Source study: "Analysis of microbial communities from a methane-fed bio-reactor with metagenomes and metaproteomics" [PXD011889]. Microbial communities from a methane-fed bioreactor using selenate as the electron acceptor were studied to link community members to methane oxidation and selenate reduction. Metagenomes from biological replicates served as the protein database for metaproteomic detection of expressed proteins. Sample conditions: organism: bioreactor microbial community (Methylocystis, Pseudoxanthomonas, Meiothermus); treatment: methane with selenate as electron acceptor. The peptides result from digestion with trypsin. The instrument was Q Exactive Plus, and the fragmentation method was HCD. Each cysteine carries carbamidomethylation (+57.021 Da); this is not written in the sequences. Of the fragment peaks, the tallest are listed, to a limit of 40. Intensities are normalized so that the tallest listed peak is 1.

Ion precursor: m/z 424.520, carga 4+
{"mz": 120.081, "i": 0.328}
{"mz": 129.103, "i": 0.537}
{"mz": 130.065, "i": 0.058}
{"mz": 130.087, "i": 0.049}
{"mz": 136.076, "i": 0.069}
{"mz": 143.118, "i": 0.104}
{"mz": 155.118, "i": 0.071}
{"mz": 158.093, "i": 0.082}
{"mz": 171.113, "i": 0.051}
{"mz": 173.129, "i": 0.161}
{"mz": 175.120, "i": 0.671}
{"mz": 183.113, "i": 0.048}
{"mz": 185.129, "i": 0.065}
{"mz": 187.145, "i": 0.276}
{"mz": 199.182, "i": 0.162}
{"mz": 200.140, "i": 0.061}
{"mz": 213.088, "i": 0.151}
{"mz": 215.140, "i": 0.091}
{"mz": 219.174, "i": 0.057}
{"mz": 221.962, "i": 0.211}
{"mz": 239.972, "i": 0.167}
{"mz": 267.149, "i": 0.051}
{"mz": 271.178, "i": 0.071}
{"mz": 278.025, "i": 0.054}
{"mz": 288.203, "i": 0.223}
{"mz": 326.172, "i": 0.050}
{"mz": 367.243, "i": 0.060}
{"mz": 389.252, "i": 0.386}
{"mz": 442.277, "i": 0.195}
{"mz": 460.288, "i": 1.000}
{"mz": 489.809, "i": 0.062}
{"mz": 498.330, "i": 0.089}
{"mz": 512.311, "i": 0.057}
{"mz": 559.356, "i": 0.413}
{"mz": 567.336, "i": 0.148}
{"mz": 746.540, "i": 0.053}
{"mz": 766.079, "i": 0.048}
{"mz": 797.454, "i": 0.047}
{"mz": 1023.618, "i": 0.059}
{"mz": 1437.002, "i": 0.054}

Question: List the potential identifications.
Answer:
* KAGLKPDITVIVATIR, probability 99%

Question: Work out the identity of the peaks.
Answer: [(143.118, "internal-GL-CO"), (158.093, "y1-NH3"), (171.113, "internal-GL"), (175.120, "y1"), (183.113, "b2-NH3"), (187.145, "internal-IT-CO"), (200.140, "b2"), (213.088, "internal-PD"), (215.140, "internal-IT"), (271.178, "y2-NH3"), (288.203, "y2"), (326.172, "internal-PDI"), (389.252, "y3"), (442.277, "y4-H2O"), (460.288, "y4"), (512.311, "b10(2+)"), (559.356, "y5"), (1023.618, "b10")]